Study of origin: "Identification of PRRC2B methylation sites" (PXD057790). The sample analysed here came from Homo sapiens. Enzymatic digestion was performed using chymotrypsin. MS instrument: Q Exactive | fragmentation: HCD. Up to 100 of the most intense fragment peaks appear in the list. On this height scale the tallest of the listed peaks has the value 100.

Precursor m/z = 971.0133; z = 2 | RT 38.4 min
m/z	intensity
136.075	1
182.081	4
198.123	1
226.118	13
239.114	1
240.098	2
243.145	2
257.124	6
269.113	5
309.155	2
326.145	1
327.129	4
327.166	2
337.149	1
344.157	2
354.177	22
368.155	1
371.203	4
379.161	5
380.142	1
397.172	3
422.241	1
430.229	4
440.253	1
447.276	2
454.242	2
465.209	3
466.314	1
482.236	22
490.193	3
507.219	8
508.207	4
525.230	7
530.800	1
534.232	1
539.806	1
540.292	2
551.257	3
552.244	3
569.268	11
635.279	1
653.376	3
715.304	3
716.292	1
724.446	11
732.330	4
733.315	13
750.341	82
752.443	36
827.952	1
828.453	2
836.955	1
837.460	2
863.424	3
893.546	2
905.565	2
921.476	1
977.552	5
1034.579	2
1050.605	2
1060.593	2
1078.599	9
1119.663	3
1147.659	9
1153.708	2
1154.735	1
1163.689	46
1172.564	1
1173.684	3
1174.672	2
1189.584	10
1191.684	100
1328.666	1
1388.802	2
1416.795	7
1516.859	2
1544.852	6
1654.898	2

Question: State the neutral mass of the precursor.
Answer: 1940.012 Da, the result of (m/z minus 1.00728) times 2.

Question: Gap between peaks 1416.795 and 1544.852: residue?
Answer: A difference of 128.057 is observed; it matches glutamine (Q), residue mass 128.059.

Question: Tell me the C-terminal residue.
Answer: Y, tyrosine.

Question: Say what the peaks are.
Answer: 182.081 is y1+ | 269.113 is y2+ | 397.172 is y3+ | 525.230 is y4+ | 750.341 is y6+ | 863.424 is y7+ | 1189.584 is y10+ | 1654.898 is y14+ | 827.952 is y14++ | 540.292 is b5+ | 653.376 is b6+ | 752.443 is b7+ | 977.552 is b9+ | 1078.599 is b10+ | 539.806 is b10++ | 1191.684 is b11+ | 1416.795 is b13+ | 1544.852 is b14+ | 836.955 is b15++ | 379.161 is y3-H2O+ | 380.142 is y3-NH3+ | 507.219 is y4-H2O+ | 508.207 is y4-NH3+ | 635.279 is y5-H2O+ | 732.330 is y6-H2O+ | 733.315 is y6-NH3+ | 1172.564 is y10-NH3+ | 1060.593 is b10-H2O+ | 530.800 is b10-H2O++ | 1173.684 is b11-H2O+ | 828.453 is b15-NH3++ | 724.446 is a7+ | 1050.605 is a10+ | 1163.689 is a11+ | 1388.802 is a13+ | 1516.859 is a14+ | 198.123 is internal QP-CO | 226.118 is internal QP | 257.124 is internal QQ | 309.155 is internal PQT-H2O | 326.145 is internal QQS-H2O | 327.166 is internal PQT | 344.157 is internal QQS | 354.177 is internal PQQ | 440.253 is internal PQTI | 466.314 is internal PRLV | 482.236 is internal PQQQ | 569.268 is internal PQQQS | 136.075 is imm(Y) | 837.460 is b15++ iso1

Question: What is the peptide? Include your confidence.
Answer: ASQPRLVPQTIPQQQSY 99%